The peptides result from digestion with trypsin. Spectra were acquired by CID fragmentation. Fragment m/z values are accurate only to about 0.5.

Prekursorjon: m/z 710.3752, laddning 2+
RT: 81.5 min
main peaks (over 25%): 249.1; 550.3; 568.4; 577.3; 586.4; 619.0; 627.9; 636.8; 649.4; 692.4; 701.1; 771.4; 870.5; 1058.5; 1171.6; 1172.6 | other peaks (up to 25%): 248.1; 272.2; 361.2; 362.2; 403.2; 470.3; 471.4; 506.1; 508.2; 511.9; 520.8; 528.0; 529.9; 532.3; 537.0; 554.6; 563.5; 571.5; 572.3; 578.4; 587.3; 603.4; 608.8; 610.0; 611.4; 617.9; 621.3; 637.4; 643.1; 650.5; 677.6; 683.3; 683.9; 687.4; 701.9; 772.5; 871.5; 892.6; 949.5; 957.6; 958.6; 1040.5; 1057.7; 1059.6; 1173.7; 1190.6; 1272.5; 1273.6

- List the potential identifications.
  GGRTVGSGVVSTITE (prob. 99%)

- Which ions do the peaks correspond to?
  y2 = 249.1, y3 = 362.2, b5 = 471.4, b12++ = 529.9, y5-H2O = 532.3, y5 = 550.3, b13++ = 586.4, b14++ = 636.8, y6 = 649.4, y6 isotope = 650.5, prec-H2O++ = 701.1, b9 = 771.4, b9 isotope = 772.5, b10 = 870.5, b10 isotope = 871.5, y9 = 892.6, y10 = 949.5, b11 = 957.6, b11 isotope = 958.6, b12-H2O = 1040.5, b12 = 1058.5, b12 isotope = 1059.6, b13 = 1171.6, b13 isotope = 1172.6, b14 = 1272.5, b14 isotope = 1273.6

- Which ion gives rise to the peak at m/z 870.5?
  m/z 870.5 = b10; the first 10 residues (GGRTVGSGVV), charge 1+.

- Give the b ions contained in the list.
  b5, b9, b10, b11, b12, b13 and b14.

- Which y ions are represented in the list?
  y2, y3, y5, y6, y9 and y10.

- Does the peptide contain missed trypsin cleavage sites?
  1 in total, after R3.